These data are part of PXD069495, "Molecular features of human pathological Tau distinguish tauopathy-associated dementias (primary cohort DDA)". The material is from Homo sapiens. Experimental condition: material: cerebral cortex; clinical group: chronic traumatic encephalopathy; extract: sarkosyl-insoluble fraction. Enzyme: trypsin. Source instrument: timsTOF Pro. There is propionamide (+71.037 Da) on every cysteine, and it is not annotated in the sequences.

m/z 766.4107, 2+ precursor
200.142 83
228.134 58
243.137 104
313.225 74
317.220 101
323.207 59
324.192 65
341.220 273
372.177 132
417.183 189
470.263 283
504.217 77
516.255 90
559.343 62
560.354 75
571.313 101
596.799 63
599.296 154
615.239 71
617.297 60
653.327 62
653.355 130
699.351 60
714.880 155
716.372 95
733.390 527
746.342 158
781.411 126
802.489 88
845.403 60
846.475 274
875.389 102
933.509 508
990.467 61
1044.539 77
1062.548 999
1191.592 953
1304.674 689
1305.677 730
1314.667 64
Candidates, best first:
- NILEESLCELVAK: 99%
Calculated mass: 1530.7963 Da; Bonds covered: 9 of 12; From protein: DNA-dependent protein kinase catalytic subunit (PRKDC, P78527); Organism: Homo sapiens
Fragment assignments: 317.22 [y3] | 559.34 [y5] | 733.39 [y6] | 846.48 [y7] | 933.51 [y8] | 1062.55 [y9] | 1191.59 [y10] | 1304.67 [y11] | 228.13 [b2] | 341.22 [b3] | 470.26 [b4] | 599.30 [b5] | 1314.67 [b11] | 716.37 [y6-NH3] | 1044.54 [y9-H2O] | 323.21 [b3-H2O] | 324.19 [b3-NH3] | 781.41 [b7-H2O] | 200.14 [a2] | 313.23 [a3] | 372.18 [internal-LEE] | 417.18 [internal-LCE] | 1305.68 [y11 13C]